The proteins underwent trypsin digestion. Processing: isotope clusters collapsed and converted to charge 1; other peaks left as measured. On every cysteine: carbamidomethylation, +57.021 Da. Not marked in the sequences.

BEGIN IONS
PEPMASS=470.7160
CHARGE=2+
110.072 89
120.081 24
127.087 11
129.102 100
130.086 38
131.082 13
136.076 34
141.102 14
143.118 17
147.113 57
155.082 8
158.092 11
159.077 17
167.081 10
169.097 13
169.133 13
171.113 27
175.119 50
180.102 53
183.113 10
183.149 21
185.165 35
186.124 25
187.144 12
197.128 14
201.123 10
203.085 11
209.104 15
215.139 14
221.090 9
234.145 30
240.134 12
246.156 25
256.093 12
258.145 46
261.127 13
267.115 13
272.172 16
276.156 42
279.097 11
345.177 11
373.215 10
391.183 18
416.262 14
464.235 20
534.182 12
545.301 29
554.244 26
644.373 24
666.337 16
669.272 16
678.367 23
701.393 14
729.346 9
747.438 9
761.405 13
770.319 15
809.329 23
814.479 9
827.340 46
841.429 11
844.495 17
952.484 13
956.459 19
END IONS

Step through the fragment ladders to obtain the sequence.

Converting the precursor at m/z 470.7160 (2+) to neutral mass gives 939.417 Da.

Start at 19.018 (water plus a proton) and follow the y series from the C-terminus:
y1 147.113: +128.095 = K
y2 276.156: +129.043 = E
y3 391.183: +115.027 = D
y4 554.244: +163.061 = Y
y5 669.272: +115.028 = D
y6 770.319: +101.047 = T
y7 827.340: +57.021 = G
What remains between the final y ion and the whole peptide (MH+)? 113.08 = L/I

The peptide in the match is LGTDYDEK, at 939.419 Da by calculation. Telling L from I takes more than these masses.

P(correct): 99%
Matched peaks:
  147.113 y1
  276.156 y2
  391.183 y3
  554.244 y4
  669.272 y5
  770.319 y6
  827.340 y7
  171.113 b2
  129.102 y1-H2O
  130.086 y1-NH3
  258.145 y2-H2O
  809.329 y7-H2O
  143.118 a2
  136.076 Imm-Y